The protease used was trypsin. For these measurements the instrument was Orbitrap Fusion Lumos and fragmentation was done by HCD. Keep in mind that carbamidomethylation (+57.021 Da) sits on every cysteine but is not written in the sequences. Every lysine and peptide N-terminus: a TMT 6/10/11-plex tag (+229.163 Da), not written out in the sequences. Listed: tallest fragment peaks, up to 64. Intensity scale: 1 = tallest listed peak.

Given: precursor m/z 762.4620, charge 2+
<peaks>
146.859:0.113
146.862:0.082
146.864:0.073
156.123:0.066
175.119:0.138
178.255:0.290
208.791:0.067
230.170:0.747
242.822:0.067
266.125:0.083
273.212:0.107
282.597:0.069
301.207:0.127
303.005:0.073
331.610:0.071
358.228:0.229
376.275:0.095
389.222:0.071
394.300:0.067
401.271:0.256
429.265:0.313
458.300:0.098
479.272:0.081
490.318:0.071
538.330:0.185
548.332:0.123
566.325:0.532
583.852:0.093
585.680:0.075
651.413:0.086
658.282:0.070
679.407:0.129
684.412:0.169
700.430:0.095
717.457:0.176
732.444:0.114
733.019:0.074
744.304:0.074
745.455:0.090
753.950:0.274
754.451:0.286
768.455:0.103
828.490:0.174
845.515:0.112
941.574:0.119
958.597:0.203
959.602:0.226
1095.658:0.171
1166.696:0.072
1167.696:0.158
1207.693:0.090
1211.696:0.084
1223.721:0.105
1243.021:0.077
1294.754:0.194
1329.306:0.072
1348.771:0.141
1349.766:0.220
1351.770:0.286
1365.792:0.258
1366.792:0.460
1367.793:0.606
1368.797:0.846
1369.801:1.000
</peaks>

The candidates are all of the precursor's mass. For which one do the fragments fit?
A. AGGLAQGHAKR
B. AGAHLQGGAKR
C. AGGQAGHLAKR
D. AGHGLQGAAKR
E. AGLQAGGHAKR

The answer is B.

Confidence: secure, 99%
Marked peaks: 230.170 [intact tag], 566.325 [b4], 429.265 [b3], 754.451 [precursor-NH3²⁺ iso1], 753.950 [precursor-NH3²⁺], 401.271 [a3], 358.228 [b2], 959.602 [y7 iso1], 958.597 [y7], 538.330 [a4], 717.457 [y5], 828.490 [y6-NH3], 1095.658 [y8], 175.119 [y1], 679.407 [b5], 301.207 [b1], 548.332 [y8²⁺], 941.574 [y7-NH3], 845.515 [y6], 273.212 [a1], 1223.721 [y10], 700.430 [y5-NH3], 583.852 [y9²⁺], 651.413 [a5], 266.125 [int. GAH], 1166.696 [y9]